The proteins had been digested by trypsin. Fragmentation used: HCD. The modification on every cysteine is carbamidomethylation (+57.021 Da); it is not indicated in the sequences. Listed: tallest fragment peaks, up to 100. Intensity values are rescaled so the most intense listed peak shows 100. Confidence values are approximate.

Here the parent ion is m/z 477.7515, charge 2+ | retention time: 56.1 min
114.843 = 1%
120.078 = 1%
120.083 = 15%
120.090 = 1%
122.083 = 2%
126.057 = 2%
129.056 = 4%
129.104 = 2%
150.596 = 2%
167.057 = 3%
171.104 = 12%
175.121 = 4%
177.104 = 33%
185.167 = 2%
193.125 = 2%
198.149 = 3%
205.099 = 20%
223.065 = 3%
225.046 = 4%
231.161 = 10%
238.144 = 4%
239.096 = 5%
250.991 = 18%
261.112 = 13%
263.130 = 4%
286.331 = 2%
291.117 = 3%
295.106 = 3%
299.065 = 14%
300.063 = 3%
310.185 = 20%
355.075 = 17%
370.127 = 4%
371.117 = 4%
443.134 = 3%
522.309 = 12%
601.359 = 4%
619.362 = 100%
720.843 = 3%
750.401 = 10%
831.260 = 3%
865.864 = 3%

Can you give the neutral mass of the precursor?
953.488 Da. Working: subtract the proton mass 1.00728 from the m/z, then multiply by 2.

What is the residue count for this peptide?
Its length is 8 residues.

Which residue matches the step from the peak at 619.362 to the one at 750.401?
Taking the difference yields 131.039, in agreement with methionine (M), residue mass 131.040.

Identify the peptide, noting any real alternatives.
GFMPSFLR - very likely

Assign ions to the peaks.
immonium F (120.083); y1 (175.121); a2 (177.104); b2 (205.099); y5 2+ (310.185); y4 (522.309); y5 (619.362); y6 (750.401)

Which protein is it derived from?
Dicarboxylate carrier SLC25A8 (UCP2, P55851), residues 272 to 279.